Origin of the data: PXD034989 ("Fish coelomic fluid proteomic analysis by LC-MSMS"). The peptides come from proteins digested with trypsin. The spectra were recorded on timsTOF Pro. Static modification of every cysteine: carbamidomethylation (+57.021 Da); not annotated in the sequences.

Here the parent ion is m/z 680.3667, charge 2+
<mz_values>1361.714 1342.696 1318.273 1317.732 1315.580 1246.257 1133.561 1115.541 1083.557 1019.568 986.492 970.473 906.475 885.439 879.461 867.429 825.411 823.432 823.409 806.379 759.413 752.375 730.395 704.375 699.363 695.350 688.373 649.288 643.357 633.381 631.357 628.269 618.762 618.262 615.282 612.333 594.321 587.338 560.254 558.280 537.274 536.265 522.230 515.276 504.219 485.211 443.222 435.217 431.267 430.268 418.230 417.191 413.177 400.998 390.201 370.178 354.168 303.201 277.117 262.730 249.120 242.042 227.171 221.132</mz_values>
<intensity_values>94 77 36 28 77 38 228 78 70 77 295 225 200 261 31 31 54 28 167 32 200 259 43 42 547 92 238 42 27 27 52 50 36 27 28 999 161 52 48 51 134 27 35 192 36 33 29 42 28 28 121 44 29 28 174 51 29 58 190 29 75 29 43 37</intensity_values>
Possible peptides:
1. LLFTWSPPDGVK (0.99)
Modified residues: none
Error: -3.4 ppm
Cleavages seen: 8 of 11
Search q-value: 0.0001
Protein match: Latexin (lxn, A0A8C9YF81)
Location: 245-256
Neutral mass: 1358.719 Da
Fragment matches: 227.171 = b2 | 249.120 = internal FT | 303.201 = y3 | 418.230 = y4 | 443.222 = y8 2+ | 515.276 = y5 | 522.230 = internal FTWS | 558.280 = y10-H2O 2+ | 594.321 = y6-H2O | 612.333 = y6 | 643.357 = b5-H2O | 699.363 = y7 | 730.395 = b6-H2O | 867.429 = y8-H2O | 885.439 = y8 | 986.492 = y9 | 1115.541 = y10-H2O | 1133.561 = y10